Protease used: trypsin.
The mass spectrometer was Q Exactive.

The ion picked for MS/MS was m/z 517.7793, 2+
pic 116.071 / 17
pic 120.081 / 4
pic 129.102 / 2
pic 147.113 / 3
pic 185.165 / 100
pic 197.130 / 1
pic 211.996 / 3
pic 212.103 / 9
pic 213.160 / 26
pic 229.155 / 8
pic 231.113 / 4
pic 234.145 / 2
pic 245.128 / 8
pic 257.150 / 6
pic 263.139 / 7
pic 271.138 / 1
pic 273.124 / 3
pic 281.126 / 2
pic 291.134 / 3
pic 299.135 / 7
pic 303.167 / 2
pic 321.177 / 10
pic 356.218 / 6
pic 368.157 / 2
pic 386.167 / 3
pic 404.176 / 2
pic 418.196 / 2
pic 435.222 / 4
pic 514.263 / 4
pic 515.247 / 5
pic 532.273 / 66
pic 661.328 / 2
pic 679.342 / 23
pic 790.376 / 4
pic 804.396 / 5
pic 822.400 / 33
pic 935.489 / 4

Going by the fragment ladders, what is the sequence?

The precursor ion (m/z 517.7793, charge 2+) has a neutral mass of 1033.544 Da.

y series, reading in from the C-terminus, initial value water plus a proton (19.018):
y1 147.113: +128.095 = K
y2 234.145: +87.032 = S
y3 321.177: +87.032 = S
y4 435.222: +114.045 = N
y5 532.273: +97.051 = P
y6 679.342: +147.069 = F
y7 822.400: +143.058 = E(+14.02)
y8 935.489: +113.089 = L/I
MH+ exceeds the last y ion by 99.06, corresponding to V

b series, N-terminal end first, starting from the mass of a proton (1.007):
b2 213.160: +212.153 = a gap consistent with L/I + V
b3 356.218: +143.058 = E(+14.02)

The spectrum matches VIE[Methyl]FPNSSK, whose calculated mass is 1033.544 Da. Caveat: nothing in these steps tells L from I.

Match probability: 90%
Identified fragments:
  120.081 imm. F
  129.102 y1-H2O
  147.113 y1
  185.165 a2
  212.103 internal-PN
  213.160 b2
  229.155 internal-IE[Methyl]-CO
  234.145 y2
  245.128 internal-FP
  257.150 internal-IE[Methyl]
  263.139 internal-E[Methyl]F-CO
  273.124 internal-E[Methyl]F-H2O
  281.126 internal-PNS-H2O
  291.134 internal-E[Methyl]F
  299.135 internal-PNS
  303.167 y3-H2O
  321.177 y3
  356.218 b3
  386.167 internal-PNSS
  418.196 y4-NH3
  435.222 y4
  514.263 y5-H2O
  515.247 y5-NH3
  532.273 y5
  661.328 y6-H2O
  679.342 y6
  804.396 y7-H2O
  822.400 y7
  935.489 y8